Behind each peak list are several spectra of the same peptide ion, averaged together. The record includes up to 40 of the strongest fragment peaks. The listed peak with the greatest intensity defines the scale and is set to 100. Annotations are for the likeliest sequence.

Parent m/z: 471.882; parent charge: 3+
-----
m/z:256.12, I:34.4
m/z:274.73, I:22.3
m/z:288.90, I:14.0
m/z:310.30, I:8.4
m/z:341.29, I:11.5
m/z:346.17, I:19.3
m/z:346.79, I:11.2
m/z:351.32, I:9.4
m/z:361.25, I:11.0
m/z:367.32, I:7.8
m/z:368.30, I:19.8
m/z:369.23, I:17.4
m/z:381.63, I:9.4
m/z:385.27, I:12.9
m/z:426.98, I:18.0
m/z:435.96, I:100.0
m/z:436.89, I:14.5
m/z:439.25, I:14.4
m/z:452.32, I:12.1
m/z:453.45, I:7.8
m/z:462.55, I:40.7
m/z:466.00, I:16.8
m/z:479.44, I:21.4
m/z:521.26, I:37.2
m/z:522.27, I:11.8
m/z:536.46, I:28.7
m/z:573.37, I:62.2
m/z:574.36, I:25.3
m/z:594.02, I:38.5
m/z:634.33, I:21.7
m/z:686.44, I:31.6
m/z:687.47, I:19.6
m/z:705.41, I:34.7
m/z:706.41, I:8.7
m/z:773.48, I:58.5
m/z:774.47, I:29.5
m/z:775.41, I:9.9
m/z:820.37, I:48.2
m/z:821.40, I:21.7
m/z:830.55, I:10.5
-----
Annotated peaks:
m/z 361.25: y2
m/z 521.26: y3
m/z 634.33: y4
m/z 705.41: y5
m/z 820.37: y6
m/z 479.44: y7²⁺
m/z 536.46: y9²⁺
m/z 594.02: y10²⁺
m/z 439.25: b5-H2O
m/z 346.17: b7-H2O²⁺
m/z 381.63: b8-H2O²⁺
m/z 466.00: parent-H2O³⁺
m/z 522.27: y3+i
m/z 706.41: y5+i
m/z 821.40: y6+i
Likeliest peptide: QVDGGHDALC(cam)WR [almost certain, 99%]
Modified residues: carbamidomethylation on C10
Molecular formula: C59H88N20O19S
Calculated mass: 1412.6255 Da
Intensity explained: 36%
Residues whose order the peaks leave open: Q1-V2, W11-R12

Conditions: Sample organism: Escherichia coli. Fragmentation by HCD. MS2 resolution: low (0.5 m/z tolerance).